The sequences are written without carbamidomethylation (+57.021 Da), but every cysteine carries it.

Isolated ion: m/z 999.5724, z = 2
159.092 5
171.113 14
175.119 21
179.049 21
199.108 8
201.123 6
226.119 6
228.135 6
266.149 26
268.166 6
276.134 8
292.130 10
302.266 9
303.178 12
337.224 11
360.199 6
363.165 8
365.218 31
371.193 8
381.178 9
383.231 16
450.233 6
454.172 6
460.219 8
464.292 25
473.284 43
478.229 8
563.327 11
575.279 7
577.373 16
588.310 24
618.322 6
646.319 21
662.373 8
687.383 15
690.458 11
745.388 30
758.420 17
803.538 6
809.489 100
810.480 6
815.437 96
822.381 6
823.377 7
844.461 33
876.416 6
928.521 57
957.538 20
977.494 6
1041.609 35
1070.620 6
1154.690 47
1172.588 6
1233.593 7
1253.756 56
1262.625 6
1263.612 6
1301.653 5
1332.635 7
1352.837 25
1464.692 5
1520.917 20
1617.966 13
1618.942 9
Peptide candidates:
- [Gln->pyro-Glu]-QAPTPPAVVLLLGAVDGIQR (confident, 99%)
Modified residues: cyclisation to pyroglutamate on the N-terminus; Chemical formula: C91H152N24O26; Calculated mass: 1997.1310 Da; Precursor error: -0.4 ppm; Bonds covered: 15 of 19; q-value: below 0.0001; Observed mass: 1997.130 Da; Residues the ladder does not order: Q1-T4, G17-I18
Explained peaks:
* 171.113 = AV internal
* 175.119 = y1
* 199.108 = PT internal
* 228.135 = GAV internal
* 266.149 = PPA internal
* 268.166 = PAV internal
* 303.178 = y2
* 363.165 = b4-H2O
* 365.218 = PPAV internal
* 381.178 = b4
* 450.233 = a5
* 460.219 = b5-H2O
* 473.284 = y4
* 478.229 = b5
* 575.279 = b6
* 577.373 = PPAVVL internal
* 588.310 = y5
* 618.322 = a7
* 646.319 = b7
* 687.383 = y6
* 745.388 = b8
* 758.420 = y7
* 809.489 = y16 2+
* 815.437 = y8
* 844.461 = b9
* 928.521 = y9
* 957.538 = b10
* 1041.609 = y10
* 1070.620 = b11
* 1154.690 = y11
* 1253.756 = y12
* 1352.837 = y13
* 1520.917 = y15
* 1617.966 = y16

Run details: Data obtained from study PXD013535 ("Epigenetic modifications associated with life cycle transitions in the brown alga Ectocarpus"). Sample organism: Ectocarpus siliculosus. Conditions of this sample: strain: Ec32; material: histones from isolated nuclei; extract: acid-extracted histones, SDS-PAGE gel band, protease digest. Enzyme: trypsin. The instrument was Q Exactive HF-X, and the fragmentation method was HCD.